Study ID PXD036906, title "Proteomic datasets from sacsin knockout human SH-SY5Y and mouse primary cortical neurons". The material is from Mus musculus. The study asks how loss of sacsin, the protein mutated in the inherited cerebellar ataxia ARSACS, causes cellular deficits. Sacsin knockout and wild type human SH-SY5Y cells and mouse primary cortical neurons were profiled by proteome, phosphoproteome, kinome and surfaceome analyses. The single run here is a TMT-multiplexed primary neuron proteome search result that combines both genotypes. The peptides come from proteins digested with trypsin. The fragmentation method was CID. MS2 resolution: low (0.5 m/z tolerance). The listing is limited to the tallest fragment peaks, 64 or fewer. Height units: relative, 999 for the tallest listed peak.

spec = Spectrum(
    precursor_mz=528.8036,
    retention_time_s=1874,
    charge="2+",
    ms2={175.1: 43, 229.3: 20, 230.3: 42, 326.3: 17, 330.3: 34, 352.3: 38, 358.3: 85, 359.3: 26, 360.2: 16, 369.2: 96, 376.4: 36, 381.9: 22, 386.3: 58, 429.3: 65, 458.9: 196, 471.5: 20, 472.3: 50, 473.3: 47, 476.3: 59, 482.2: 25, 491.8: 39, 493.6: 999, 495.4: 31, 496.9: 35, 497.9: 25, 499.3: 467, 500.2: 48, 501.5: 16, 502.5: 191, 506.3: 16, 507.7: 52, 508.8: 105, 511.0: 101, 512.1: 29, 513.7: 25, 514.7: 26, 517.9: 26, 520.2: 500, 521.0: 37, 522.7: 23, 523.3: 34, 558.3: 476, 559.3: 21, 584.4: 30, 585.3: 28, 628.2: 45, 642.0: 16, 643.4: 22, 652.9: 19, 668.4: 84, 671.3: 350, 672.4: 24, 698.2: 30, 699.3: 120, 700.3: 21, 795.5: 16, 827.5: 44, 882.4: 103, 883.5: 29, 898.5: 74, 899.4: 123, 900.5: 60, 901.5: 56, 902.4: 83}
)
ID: (tmt)-QAELPNR, tentative
Precursor neutral mass: 1055.593 Da
Fragment assignments: 175.1 y1, 386.3 y3, 499.3 y4, 699.3 y6, 358.3 b1, 429.3 b2, 558.3 b3, 671.3 b4, 882.4 b6, 369.2 y3-NH3, 643.4 a4, 520.2 precursor-H2O++, 359.3 b1 iso1, 500.2 y4 iso1, 559.3 b3 iso1, 672.4 b4 iso1, 700.3 y6 iso1, 883.5 b6 iso1